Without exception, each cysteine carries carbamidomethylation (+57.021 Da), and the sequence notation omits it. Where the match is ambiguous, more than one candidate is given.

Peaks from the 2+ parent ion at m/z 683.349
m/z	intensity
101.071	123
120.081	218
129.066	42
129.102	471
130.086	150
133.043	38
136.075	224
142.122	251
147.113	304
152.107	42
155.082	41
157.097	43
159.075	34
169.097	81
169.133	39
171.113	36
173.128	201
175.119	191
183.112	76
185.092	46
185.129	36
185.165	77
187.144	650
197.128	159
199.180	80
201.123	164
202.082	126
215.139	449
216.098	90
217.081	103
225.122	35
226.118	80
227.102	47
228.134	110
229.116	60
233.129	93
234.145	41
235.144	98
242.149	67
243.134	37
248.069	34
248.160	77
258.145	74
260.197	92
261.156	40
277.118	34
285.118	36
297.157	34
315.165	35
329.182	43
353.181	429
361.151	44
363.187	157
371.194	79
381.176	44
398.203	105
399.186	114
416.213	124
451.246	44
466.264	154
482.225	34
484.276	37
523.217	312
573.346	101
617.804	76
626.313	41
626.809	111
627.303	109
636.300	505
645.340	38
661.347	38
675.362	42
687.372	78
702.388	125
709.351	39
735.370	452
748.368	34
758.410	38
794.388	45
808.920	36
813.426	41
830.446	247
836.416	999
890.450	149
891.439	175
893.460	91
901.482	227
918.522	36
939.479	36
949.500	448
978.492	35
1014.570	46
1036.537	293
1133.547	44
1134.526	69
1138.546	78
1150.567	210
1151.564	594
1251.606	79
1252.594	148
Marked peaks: 147.113 is y1, 363.187 is y3, 523.217 is y4, 636.300 is y5, 735.370 is y6, 836.416 is y7, 949.500 is y8, 1036.537 is y9, 1151.564 is y10, 626.809 is y11^2+, 215.139 is b2, 129.102 is y1-18, 130.086 is y1-17, 258.145 is y2-18, 1133.547 is y10-18, 1134.526 is y10-17, 617.804 is y11-18^2+, 197.128 is b2-18, 399.186 is b4-18, 187.144 is a2, 173.128 is internal SL-28, 183.112 is internal SL-18, 201.123 is internal SL, 217.081 is internal TN[+0.9840], 248.069 is internal CS, 361.151 is internal LCS, 133.043 is C(cam) immonium
Peptide candidates:
* ITN[+0.9840]SLTVLCSEK: fair, 70%
* ITNSLTVLCSEK via the M+1 peak: speculative, 25%
Source protein: Eukaryotic translation initiation factor 3 subunit J (EIF3J, O75822)
Residues: 199-210
Precursor neutral mass: 1364.683 Da

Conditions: The sample was prepared from Homo sapiens. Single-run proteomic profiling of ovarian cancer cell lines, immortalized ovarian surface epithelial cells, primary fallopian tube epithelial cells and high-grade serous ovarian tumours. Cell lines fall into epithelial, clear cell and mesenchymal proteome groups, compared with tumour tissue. Proteins were proteolysed with trypsin. MS2 fragmentation method: HCD.